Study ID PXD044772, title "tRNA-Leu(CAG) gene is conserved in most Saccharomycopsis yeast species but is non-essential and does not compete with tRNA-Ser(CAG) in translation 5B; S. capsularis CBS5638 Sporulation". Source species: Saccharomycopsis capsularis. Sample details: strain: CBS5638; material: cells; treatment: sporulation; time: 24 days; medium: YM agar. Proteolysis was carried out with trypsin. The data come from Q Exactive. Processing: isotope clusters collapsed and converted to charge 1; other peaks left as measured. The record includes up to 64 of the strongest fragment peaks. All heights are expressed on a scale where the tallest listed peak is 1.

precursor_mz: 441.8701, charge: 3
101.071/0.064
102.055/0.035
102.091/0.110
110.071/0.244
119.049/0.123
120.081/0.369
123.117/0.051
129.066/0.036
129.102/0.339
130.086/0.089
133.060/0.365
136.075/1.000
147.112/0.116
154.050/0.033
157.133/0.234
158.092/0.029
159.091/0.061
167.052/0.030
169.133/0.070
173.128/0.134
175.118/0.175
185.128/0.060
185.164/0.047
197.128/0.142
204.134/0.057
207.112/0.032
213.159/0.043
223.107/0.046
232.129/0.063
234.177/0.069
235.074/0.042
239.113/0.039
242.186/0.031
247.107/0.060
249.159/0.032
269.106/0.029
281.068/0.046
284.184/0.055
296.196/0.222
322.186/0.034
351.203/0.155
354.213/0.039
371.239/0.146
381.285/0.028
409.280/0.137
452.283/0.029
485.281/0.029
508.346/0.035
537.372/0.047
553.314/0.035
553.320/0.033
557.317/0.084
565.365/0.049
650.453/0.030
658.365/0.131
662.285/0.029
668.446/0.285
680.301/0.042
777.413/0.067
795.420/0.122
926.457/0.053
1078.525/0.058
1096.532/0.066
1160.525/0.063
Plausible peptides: {"YSM[+15.9949]MHTWPVR": "moderate, 80%", "YSMM[+15.9949]HTWPVR": "very weak, 20%"}
Ions assigned (first sequence): imm(H) 110.071 | imm(Y) 136.075 | y1-NH3 158.092 | imm(W) 159.091 | y1 175.118 | a2 223.107 | y3-NH3 354.213 | y3 371.239 | y4 557.317 | y5 658.365 | y6-H2O 777.413 | y6 795.420 | y7 926.457 | y9-CH4SO 1096.532 | y9 1160.525